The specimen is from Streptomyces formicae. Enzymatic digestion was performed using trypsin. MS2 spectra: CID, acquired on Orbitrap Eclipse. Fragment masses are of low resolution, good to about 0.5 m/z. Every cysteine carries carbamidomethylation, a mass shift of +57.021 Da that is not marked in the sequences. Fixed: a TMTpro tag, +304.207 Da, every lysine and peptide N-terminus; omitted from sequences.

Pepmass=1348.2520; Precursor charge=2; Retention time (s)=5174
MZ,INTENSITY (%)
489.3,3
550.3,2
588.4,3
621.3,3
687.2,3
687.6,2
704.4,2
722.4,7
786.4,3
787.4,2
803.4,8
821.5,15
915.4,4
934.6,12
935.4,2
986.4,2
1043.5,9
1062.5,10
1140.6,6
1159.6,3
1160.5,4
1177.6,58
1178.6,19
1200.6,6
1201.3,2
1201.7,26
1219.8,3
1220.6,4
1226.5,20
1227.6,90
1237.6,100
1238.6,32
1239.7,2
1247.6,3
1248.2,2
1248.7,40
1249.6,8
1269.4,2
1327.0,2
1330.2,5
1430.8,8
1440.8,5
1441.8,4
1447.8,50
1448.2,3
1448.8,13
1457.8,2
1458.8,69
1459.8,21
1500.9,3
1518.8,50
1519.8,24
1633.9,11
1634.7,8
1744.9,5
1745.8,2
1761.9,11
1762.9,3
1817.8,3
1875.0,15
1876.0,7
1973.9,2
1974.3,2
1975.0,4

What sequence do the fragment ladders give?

Precursor m/z 1348.2520, charge 2+, neutral mass 2694.489 Da.

y ladder, read from the C-terminal end, beginning with water plus a proton (19.018):
y 489.3: +470.3 = a stretch of undetermined residues
y 588.4: +99.1 = V
y 687.2: +98.8 = V
y 786.4: +99.2 = V
y 915.4: +129.0 = E
y 986.4: +71.0 = A
y 1043.5: +57.1 = G
y 1140.6: +97.1 = P
y 1237.6: +97.0 = P
y 1447.8: +210.2 = a gap consistent with L/I + P
y 1518.8: +71.0 = A
y 1633.9: +115.1 = D
y 1761.9: +128.0 = Q
y 1875.0: +113.1 = L/I
From the final y ion to the whole peptide (MH+): 820.5 = a stretch of undetermined residues

b ladder from the N-terminus, baseline proton = 1.007:
b 550.3: +549.3 = a gap consistent with M + N, after taking off the terminal +304.21
b 621.3: +71.0 = A
b 722.4: +101.1 = T
b 821.5: +99.1 = V
b 934.6: +113.1 = L/I
b 1062.5: +127.9 = Q
b 1177.6: +115.1 = D
b 1248.7: +71.1 = A
b 1458.8: +210.1 = a gap consistent with L/I + P

Combined: {549.3}ATVLQDA{210.1}PPGAEVVV{470.3}. These steps give only the mass of each gap. L stands for leucine or isoleucine, which have the same mass.

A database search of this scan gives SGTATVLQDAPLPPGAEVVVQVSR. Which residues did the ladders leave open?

[TMTpro]-SGT weighs 549.308, for the gap of 549.3.
PL weighs 210.137, for the gap of 210.1.
QVSR weighs 470.260, for the gap of 470.3.
Total: 2694.488 Da calculated, 2694.489 Da from the precursor.

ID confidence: 99%
What each peak is:
y4	489.3
b3	550.3
y5	588.4
b4	621.3
y6	687.2
b5-18	704.4
b5	722.4
y7	786.4
y7 isotope	787.4
b6-18	803.4
b6	821.5
y8	915.4
b7	934.6
b7 isotope	935.4
y9	986.4
y10	1043.5
b8	1062.5
y11	1140.6
b9-18	1159.6
b9-17	1160.5
b9	1177.6
b9 isotope	1178.6
y12-18	1219.8
y12	1237.6
y12 isotope	1238.6
b10	1248.7
b10 isotope	1249.6
b12-18	1440.8
y14	1447.8
b12	1458.8
b12 isotope	1459.8
y15-18	1500.9
y15	1518.8
y15 isotope	1519.8
y16	1633.9
y16 isotope	1634.7
y17-17	1744.9
y17-17 isotope	1745.8
y17	1761.9
y18	1875.0
y18 isotope	1876.0